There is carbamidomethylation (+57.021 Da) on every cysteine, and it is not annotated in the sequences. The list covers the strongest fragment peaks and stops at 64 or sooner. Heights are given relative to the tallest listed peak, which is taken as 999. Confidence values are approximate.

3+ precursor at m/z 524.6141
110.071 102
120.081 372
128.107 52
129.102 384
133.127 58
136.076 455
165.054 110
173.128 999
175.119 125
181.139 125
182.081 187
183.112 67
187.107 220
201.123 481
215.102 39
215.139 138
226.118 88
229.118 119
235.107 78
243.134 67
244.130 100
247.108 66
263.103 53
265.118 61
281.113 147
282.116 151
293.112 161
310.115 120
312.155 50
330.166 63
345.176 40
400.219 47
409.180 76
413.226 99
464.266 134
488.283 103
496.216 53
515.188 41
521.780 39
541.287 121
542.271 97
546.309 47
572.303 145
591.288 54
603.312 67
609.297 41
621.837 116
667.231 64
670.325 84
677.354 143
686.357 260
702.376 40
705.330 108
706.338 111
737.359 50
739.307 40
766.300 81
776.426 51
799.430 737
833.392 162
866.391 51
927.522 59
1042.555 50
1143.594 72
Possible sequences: {"TVEVTDKPVDEALR": 0.99}
Modifications: none
Chemical formula: C67H114N18O25
Monoisotopic mass: 1570.8203 Da
Explained intensity: 49%
Neutral mass: 1570.820 Da
Order taken from the database: T1-V2, E11-L13
Peak identities:
173.128: a2+
175.119: y1+
183.112: b2-H2O+
187.107: internal-VD-CO
201.123: b2+
215.102: internal-VD
229.118: internal-VE
244.130: internal-DK
312.155: b3-H2O+
330.166: b3+
345.176: internal-TDK
400.219: y7++
464.266: y8++
488.283: y4+
521.780: y9++
572.303: y10++
603.312: y5+
621.837: y11++
677.354: y12-H2O++
686.357: y12++
702.376: y6+
799.430: y7+
927.522: y8+
1042.555: y9+
1143.594: y10+

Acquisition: The biological material was derived from Homo sapiens. Recorded for this sample: strain: HCA2-hTert; material: primary fibroblasts; genotype: wild type; treatment: heavy SILAC labeling (13C6 Arg, 13C6 Lys); time: 4 days of labeling; medium: SILAC MEM with 15% dialyzed FBS; setting: confluent quiescent culture; fraction: 2. Fragmentation method: HCD.